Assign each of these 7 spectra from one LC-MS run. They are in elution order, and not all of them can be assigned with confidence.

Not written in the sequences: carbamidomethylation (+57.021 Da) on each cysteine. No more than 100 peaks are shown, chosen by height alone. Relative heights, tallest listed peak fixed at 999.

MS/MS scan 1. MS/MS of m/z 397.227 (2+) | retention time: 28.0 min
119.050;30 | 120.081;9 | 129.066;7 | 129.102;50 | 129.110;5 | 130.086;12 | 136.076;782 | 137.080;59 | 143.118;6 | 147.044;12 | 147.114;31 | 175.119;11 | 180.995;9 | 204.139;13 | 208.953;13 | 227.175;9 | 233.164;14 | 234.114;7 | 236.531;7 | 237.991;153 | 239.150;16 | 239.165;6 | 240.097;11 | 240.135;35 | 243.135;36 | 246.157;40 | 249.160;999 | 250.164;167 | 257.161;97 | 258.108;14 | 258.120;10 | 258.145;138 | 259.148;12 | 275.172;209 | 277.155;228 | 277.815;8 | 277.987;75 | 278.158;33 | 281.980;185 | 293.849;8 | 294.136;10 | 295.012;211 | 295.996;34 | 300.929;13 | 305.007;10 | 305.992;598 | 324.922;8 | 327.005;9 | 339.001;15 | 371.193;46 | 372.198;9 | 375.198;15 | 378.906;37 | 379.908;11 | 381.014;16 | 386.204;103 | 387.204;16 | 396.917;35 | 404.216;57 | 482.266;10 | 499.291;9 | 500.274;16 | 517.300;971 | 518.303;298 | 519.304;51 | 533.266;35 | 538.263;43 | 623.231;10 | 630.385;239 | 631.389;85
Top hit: YLLEQK (confident)
Annotated peaks:
- a2, 249.160
- y4, 517.300
- imm Y, 136.076
- y4+i, 518.303
- y5, 630.385
- b2, 277.155
- y2, 275.172
- a2+i, 250.164
- y2-17, 258.145
- y3-18, 386.204
- y2-18, 257.161
- y5+i, 631.389
- imm Y+i, 137.080
- y3, 404.216
- y4+2i, 519.304
- y1-18, 129.102
- LEQ internal, 371.193
- LE internal, 243.135
- b2+i, 278.158
- y1, 147.114
- y3-18+i, 387.204
- y4-17, 500.274
- EQ internal, 258.108
- y2-17+i, 259.148
- y1-17, 130.086
- EQ-18 internal, 240.097
- LEQ internal+i, 372.198
- LL internal, 227.175
- y4-18, 499.291

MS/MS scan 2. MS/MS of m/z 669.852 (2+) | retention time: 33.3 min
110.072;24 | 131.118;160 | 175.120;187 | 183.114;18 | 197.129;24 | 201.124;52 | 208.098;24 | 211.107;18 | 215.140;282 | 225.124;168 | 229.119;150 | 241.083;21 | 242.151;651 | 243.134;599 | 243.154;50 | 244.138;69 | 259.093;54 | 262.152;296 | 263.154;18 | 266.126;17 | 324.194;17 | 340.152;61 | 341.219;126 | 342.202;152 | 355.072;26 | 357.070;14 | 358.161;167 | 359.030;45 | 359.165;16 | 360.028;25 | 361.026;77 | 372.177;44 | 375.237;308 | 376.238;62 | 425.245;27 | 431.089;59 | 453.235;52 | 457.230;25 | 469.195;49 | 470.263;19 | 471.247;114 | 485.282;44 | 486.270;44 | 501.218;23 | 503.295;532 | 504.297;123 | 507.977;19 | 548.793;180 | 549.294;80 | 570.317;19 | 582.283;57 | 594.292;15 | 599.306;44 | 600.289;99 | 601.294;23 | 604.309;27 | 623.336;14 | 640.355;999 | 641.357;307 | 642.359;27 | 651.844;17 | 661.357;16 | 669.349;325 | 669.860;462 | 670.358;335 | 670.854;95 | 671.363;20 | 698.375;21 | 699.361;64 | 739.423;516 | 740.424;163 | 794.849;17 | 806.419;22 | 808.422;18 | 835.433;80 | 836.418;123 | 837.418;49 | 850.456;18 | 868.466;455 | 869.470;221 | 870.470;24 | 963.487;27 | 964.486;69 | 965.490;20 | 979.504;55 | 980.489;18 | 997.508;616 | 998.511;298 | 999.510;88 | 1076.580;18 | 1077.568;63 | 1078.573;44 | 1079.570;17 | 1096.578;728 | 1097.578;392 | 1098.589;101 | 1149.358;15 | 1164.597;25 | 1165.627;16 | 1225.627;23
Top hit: LQ[Deamidated]VEEVHQLSR (fairly confident)
Annotated peaks:
- y5, 640.355
- y9, 1096.578
- QL internal, 242.151
- y8, 997.508
- b2, 243.134
- y4, 503.295
- y6, 739.423
- p^2, 669.860
- y7, 868.466
- y9+i, 1097.578
- p^2+i, 670.358
- y3, 375.237
- y5+i, 641.357
- y8+i, 998.511
- y2, 262.152
- a2, 215.140
- y7+i, 869.470
- y1, 175.120
- y9^2, 548.793
- b2-18, 225.124
- Q[Deamidated]VE internal, 358.161
- y6+i, 740.424
- b3, 342.202
- Q[Deamidated]V internal, 229.119
- b7, 836.418
- y4+i, 504.297
- b4, 471.247
- y9+2i, 1098.589
- b5, 600.289
- p^2+2i, 670.854
- y8+2i, 999.510
- y9^2+i, 549.294
- b2+i, 244.138
- b6, 699.361
- b9, 1077.568
- y3+i, 376.238
- Q[Deamidated]VE-18 internal, 340.152
- b5-18, 582.283
- y8-18, 979.504
- EE internal, 259.093
- b4-18, 453.235
- LS internal, 201.124
- QL internal+i, 243.154
- b7+i, 837.418
- y4-18, 485.282
- b9+i, 1078.573
- y4-17, 486.270
- y10-18^2, 604.309
- y5+2i, 642.359
- b10, 1164.597
- VEEV internal, 457.230
- imm H, 110.072
- y7+2i, 870.470
- y10, 1225.627
- b5+i, 601.294
- EE-18 internal, 241.083
- a6, 671.363
- a7, 808.422
- y7-18, 850.456
- y8-17, 980.489
- y2+i, 263.154
- LS-18 internal, 183.114
- b9+2i, 1079.570
- HQ internal, 266.126
- b3-18, 324.194
- Q[Deamidated]VE internal+i, 359.165

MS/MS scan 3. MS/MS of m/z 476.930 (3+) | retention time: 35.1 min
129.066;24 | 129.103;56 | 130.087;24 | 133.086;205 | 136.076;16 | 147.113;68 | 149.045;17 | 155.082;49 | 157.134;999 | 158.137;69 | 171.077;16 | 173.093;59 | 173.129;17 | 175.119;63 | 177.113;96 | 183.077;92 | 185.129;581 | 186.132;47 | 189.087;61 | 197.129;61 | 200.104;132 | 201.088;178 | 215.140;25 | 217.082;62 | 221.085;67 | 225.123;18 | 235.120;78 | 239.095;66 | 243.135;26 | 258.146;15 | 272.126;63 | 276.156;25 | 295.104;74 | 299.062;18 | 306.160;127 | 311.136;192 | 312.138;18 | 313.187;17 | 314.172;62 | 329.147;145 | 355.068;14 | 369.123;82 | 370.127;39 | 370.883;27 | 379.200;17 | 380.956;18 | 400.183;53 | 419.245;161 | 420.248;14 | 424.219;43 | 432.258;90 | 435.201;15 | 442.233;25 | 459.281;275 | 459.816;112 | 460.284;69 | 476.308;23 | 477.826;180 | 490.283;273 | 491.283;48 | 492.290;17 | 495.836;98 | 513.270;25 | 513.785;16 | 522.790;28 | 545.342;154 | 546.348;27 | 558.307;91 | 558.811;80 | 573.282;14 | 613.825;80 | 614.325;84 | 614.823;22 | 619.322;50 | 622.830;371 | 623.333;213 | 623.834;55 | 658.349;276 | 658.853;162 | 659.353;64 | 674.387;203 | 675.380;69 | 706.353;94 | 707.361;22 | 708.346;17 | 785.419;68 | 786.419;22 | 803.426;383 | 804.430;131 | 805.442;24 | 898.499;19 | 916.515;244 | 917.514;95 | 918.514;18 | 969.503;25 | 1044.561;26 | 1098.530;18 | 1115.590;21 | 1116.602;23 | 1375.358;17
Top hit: LAEAQIEELRQ[Deamidated]K (confident)
Annotated peaks:
- a2, 157.134
- b2, 185.129
- y6, 803.426
- y10^2, 622.830
- y11^2, 658.349
- y7, 916.515
- y10^2+i, 623.333
- y5, 674.387
- EAQ-18 internal, 311.136
- AE internal, 201.088
- y11^2+i, 658.853
- y4, 545.342
- EAQ internal, 329.147
- AQ internal, 200.104
- y6+i, 804.430
- y7+i, 917.514
- AE-18 internal, 183.077
- y9^2, 558.307
- y3, 432.258
- y10-18^2+i, 614.325
- y10-18^2, 613.825
- y9^2+i, 558.811
- a2+i, 158.137
- y6-18, 785.419
- y1, 147.113
- y11^2+2i, 659.353
- AEA internal, 272.126
- b3, 314.172
- AE-28 internal, 173.093
- y1-18, 129.103
- y10^2+2i, 623.834
- AEAQ internal, 400.183
- b2+i, 186.132
- y8^2, 522.790
- y4+i, 546.348
- IE internal, 243.135
- y8, 1044.561
- EAQI internal, 442.233
- IE-28 internal, 215.140
- b5, 513.270
- y2, 276.156
- y1-17, 130.087
- y10-18^2+2i, 614.823
- y6-18+i, 786.419
- y7-18, 898.499
- y7+2i, 918.514
- IE-18 internal, 225.123
- EAQ-18 internal+i, 312.138
- AQI internal, 313.187
- y8-18^2, 513.785
- y2-18, 258.146

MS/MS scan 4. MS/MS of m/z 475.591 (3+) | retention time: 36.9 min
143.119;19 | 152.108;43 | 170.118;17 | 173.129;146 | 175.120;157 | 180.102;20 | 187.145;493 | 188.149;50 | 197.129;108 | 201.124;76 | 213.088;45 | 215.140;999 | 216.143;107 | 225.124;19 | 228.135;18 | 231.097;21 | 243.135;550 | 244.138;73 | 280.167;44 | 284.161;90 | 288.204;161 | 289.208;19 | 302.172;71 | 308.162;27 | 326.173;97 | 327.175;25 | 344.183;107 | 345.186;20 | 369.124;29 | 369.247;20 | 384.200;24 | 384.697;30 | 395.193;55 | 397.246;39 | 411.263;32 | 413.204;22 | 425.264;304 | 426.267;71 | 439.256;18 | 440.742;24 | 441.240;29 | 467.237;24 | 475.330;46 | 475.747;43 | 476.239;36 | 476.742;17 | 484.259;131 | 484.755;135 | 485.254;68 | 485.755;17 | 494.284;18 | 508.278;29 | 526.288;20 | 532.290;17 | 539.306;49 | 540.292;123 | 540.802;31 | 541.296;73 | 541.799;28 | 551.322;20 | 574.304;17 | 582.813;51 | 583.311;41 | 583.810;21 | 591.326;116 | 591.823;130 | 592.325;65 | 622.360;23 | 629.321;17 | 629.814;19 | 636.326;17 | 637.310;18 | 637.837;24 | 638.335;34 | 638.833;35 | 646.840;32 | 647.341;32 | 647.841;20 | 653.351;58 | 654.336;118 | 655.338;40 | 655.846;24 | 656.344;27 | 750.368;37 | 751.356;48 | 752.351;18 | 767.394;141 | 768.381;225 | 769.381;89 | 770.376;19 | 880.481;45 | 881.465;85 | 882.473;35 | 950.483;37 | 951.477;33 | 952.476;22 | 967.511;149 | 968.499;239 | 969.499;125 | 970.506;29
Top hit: LETLSLNN[Deamidated]NHLR (tentative) / LETLSLNNN[Deamidated]HLR (tentative) / LETLSLNNNHLR via the M+1 peak (doubtful)
Annotated peaks under the best match:
- a2, 215.140
- b2, 243.135
- y3, 425.264
- y8, 968.499
- y6, 768.381
- y2, 288.204
- y1, 175.120
- LS-28 internal, 173.129
- y8^2, 484.755
- y10^2, 591.823
- y8+i, 969.499
- y5, 654.336
- a2+i, 216.143
- b3, 344.183
- b3-18, 326.173
- TLS-18 internal, 284.161
- y6+i, 769.381
- y7, 881.465
- LS internal, 201.124
- b2+i, 244.138
- y3+i, 426.267
- TLS internal, 302.172
- y8^2+i, 485.254
- y10^2+i, 592.325
- y10-18^2, 582.813
- y4, 539.306
- y6-17, 751.356
- ET-18 internal, 213.088
- y10-18^2+i, 583.311
- y5+i, 655.338
- y8-18, 950.483
- y7+i, 882.473
- y11-18^2, 647.341
- y6^2, 384.697
- y7^2, 441.240
- y8+2i, 970.506
- y5+2i, 656.344
- b3-18+i, 327.175
- y10-18^2+2i, 583.810
- ET internal, 231.097
- y11-18^2+i, 647.841
- b5-18, 526.288
- b3+i, 345.186
- y2+i, 289.208
- b2-18, 225.124
- y5-17, 637.310
- b4-18, 439.256
- LN internal, 228.135
- y9-18^2, 532.290
- y8^2+2i, 485.755

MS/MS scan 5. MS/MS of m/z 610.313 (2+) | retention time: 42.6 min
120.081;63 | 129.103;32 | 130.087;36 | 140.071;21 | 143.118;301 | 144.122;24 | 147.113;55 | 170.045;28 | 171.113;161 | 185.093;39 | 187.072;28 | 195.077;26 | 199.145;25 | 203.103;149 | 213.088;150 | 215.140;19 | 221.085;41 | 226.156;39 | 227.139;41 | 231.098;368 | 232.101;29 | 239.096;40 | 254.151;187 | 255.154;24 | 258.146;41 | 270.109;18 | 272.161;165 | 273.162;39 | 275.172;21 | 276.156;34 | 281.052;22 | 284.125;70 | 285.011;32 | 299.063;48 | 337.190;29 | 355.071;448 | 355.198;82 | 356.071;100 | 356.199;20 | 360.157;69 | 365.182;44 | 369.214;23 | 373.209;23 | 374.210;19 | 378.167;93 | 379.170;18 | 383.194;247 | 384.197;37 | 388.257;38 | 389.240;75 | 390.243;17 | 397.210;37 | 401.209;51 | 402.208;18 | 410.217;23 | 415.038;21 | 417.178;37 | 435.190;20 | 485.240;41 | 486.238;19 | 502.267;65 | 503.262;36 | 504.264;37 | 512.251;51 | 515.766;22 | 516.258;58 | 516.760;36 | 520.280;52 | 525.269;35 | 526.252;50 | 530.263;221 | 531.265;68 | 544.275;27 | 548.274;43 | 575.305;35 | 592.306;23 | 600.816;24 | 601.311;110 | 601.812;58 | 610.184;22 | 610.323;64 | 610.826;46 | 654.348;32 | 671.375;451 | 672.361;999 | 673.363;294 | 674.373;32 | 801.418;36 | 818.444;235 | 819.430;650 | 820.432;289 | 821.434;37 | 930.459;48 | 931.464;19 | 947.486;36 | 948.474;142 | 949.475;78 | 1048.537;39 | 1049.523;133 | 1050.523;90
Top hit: GLTEFPADLQ[Deamidated]K (confident)
Annotated peaks:
- y6, 672.361
- y7, 819.430
- TE internal, 231.098
- a2, 143.118
- y6+i, 673.363
- y7+i, 820.432
- b4-18, 383.194
- b5-18, 530.263
- b3-18, 254.151
- b3, 272.161
- b2, 171.113
- TE-18 internal, 213.088
- TE-28 internal, 203.103
- y8, 948.474
- y9, 1049.523
- p-18^2, 601.311
- TEF internal, 378.167
- y9+i, 1050.523
- y8+i, 949.475
- y3, 389.240
- PAD internal, 284.125
- TEF-18 internal, 360.157
- b5-18+i, 531.265
- imm F, 120.081
- p-18^2+i, 601.812
- y9-18^2, 516.258
- y1, 147.113
- a5, 520.280
- b4, 401.209
- PADLQ[Deamidated] internal, 526.252
- y8-18, 930.459
- b5, 548.274
- y2-18, 258.146
- b3+i, 273.162
- PADL internal, 397.210
- y4, 504.264
- y7+2i, 821.434
- b4-18+i, 384.197
- y1-17, 130.087
- y9-18^2+i, 516.760
- y7-18, 801.418
- y5, 575.305
- y9^2, 525.269
- y2, 276.156
- y1-18, 129.103
- y6-18, 654.348
- TE internal+i, 232.101
- AD internal, 187.072
- a2+i, 144.122
- b3-18+i, 255.154
- a4, 373.209
- y7^2, 410.217
- y8-18+i, 931.464
- LT internal, 215.140
- TEF internal+i, 379.170
- b4+i, 402.208
- y3+i, 390.243

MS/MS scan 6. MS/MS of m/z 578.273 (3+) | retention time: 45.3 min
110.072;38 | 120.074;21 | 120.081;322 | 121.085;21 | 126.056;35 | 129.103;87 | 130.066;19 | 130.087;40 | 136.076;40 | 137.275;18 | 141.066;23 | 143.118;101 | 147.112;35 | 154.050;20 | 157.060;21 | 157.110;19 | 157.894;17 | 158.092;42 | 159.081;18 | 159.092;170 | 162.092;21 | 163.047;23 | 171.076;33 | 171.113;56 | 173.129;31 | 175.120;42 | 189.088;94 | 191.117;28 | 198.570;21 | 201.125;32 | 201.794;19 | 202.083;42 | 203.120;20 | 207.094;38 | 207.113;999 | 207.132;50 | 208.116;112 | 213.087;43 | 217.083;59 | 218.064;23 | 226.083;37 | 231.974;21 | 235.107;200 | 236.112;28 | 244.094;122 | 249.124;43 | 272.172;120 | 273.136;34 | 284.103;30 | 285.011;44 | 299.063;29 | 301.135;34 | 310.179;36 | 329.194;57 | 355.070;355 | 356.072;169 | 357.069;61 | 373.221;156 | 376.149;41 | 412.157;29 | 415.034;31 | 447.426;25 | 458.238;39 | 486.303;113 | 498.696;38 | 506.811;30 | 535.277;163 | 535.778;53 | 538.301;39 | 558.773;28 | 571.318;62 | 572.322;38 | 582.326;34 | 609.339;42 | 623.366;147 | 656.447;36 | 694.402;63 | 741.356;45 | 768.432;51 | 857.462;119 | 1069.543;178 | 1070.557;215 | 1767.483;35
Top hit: SFQN[Deamidated]WPDYAHLTPR (leaning) / SFQ[Deamidated]NWPDYAHLTPR (doubtful)
Localization is not certain.
Annotated peaks under the best match:
- a2, 207.113
- imm F, 120.081
- b2, 235.107
- y9, 1069.543
- imm W, 159.092
- y9^2, 535.277
- y3, 373.221
- y5, 623.366
- QN[Deamidated] internal, 244.094
- y2, 272.172
- y7, 857.462
- y4, 486.303
- a2+i, 208.116
- y6, 694.402
- y9^2+i, 535.778
- y12-17^2, 741.356
- PD internal, 213.087
- y1, 175.120
- y1-17, 158.092
- PDY internal, 376.149
- imm Y, 136.076
- imm H, 110.072
- b2+i, 236.112
- imm F+i, 121.085
- y1-18, 157.110

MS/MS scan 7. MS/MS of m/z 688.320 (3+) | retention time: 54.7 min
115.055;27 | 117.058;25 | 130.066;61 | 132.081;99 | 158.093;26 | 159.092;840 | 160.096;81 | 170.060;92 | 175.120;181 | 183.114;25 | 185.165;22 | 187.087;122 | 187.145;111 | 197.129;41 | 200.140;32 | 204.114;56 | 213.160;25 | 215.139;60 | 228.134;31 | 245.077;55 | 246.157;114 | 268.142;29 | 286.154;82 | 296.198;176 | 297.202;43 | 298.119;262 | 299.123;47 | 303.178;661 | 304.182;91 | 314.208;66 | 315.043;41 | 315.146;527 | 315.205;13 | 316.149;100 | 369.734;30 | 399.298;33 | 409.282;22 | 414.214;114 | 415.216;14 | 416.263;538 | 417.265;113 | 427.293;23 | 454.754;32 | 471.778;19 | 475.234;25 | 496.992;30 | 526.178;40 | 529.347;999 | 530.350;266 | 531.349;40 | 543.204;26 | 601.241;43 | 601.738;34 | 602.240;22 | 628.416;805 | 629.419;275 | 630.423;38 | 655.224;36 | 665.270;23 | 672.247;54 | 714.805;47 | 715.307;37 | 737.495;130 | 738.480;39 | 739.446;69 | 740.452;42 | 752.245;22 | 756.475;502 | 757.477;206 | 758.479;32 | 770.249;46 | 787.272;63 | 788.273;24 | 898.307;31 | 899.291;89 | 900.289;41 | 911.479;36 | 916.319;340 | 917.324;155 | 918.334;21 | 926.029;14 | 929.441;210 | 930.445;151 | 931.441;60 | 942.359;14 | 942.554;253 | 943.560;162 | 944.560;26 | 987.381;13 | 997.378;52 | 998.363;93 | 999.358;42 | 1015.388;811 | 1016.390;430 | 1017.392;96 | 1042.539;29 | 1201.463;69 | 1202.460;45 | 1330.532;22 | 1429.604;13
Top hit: [Acetyl]-M[Oxidation]NSEEEDEVWQVIIGAR (confident)
Annotated peaks:
- y5, 529.347
- imm W, 159.092
- y6, 628.416
- y3, 303.178
- y4, 416.263
- WQ internal, 315.146
- y7, 756.475
- y6+i, 629.419
- y5+i, 530.350
- y8, 942.554
- y7+i, 757.477
- y1, 175.120
- y8+i, 943.560
- VWQ internal, 414.214
- y2, 246.157
- y4+i, 417.265
- WQ internal+i, 316.149
- y3+i, 304.182
- y3-17, 286.154
- imm W+i, 160.096
- y7-17, 739.446
- ED internal, 245.077
- y7-17+i, 740.452
- y5+2i, 531.349
- y6+2i, 630.423
- y7+2i, 758.479
- QV-28 internal, 200.140
- QV internal, 228.134
- y1-17, 158.093
- y8+2i, 944.560
- VI internal, 213.160
- VI-28 internal, 185.165
- y8^2, 471.778
- VWQ internal+i, 415.216

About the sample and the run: The analysed material came from Homo sapiens. Digestion enzyme: trypsin. The spectra were recorded with HCD fragmentation.